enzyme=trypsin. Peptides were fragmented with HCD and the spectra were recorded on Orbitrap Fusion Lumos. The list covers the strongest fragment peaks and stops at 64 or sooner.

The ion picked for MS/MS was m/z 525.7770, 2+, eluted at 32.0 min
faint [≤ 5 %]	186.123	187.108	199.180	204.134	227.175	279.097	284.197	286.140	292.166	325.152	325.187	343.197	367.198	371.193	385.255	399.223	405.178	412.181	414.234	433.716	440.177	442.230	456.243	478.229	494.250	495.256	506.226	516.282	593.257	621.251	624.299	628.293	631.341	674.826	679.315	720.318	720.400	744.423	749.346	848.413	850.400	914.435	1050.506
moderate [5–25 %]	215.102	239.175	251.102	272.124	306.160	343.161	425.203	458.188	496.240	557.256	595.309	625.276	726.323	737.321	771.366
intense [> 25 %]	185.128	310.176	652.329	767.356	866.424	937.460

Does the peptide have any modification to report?
Modifications to report: none.

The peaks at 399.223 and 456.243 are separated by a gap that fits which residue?
The two peaks differ by 57.020; this matches glycine (G), residue mass 57.021.

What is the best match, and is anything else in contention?
LAVDGVADYK
Estimated probability: 99%

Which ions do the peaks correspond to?
b2 185.128; int(VD-CO) 187.108; int(VD) 215.102; int(DY-CO) 251.102; int(VDG) 272.124; int(DY) 279.097; b3 284.197; int(AVD) 286.140; y2-H2O 292.166; y2 310.176; int(AVDG) 343.161; int(VDGV) 371.193; b4 399.223; y3 425.203; y8++ 433.716; b5 456.243; y4-H2O 478.229; y4 496.240; y5 595.309; y6 652.329; y7-H2O 749.346; y7 767.356; y8-H2O 848.413; y8 866.424; y9 937.460

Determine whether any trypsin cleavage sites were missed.
Count: 0.

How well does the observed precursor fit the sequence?
Theoretical m/z = 525.7769, thus error = +0.1 ppm.

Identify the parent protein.
V-type proton ATPase subunit (CTHT_0006530, G0RYF7, Chaetomium thermophilum), residues 266 to 275.

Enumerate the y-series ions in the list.
y2, y3, y4, y5, y6, y7, y8 and y9.